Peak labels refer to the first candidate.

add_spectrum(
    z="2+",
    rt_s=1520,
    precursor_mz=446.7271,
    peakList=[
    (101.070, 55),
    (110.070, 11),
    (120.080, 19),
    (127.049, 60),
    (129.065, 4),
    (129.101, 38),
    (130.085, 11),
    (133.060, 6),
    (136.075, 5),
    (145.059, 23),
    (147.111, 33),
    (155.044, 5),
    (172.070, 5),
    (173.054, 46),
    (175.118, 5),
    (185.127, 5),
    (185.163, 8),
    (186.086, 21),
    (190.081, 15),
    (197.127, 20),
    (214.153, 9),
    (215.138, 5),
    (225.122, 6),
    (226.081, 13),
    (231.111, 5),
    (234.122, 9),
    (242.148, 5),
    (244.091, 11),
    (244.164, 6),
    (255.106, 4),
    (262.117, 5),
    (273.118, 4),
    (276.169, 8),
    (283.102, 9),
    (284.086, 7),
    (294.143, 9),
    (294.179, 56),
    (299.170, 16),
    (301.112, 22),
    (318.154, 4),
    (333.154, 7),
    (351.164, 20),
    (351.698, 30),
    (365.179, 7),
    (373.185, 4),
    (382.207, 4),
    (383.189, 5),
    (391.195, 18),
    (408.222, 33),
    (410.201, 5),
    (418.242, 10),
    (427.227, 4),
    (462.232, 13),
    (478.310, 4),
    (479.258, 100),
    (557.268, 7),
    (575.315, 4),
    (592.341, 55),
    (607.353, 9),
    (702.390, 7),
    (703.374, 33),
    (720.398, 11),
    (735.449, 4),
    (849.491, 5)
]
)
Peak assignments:
101.070: Imm-Q
120.080: Imm-F
129.101: y1-18
130.085: y1-17
145.059: a2
147.111: y1
155.044: b2-18
173.054: b2
185.127: int LA
186.086: int AN
214.153: int QL-28
234.122: int NF-28
242.148: int QL
244.091: int DQ
262.117: int NF
273.118: a3
276.169: y2-18
283.102: b3-18
284.086: b3-17
294.179: y2
299.170: int LAN
301.112: b3
333.154: int ANF
391.195: y3-17
408.222: y3
427.227: int QLAN
462.232: y4-17
479.258: y4
575.315: y5-17
592.341: y5
703.374: y6-17
720.398: y6
Peptide candidates:
1) GDQLANFK, probability 99%
Mods: none
Share of listed intensity explained: 69%
Cleavages seen: 6 of 7
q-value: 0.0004
Source protein: GldJ (gldJ, A5FJM9)
Organism: Flavobacterium johnsoniae

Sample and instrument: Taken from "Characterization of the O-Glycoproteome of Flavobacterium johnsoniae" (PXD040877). The sample was taken from Flavobacterium johnsoniae UW101. Experimental condition: strain: UW101; material: soluble fraction; extract: SDS-PAGE gel bands, trypsin digest. Enzyme used for proteolysis: trypsin. Note that the instrument was Orbitrap Fusion Lumos.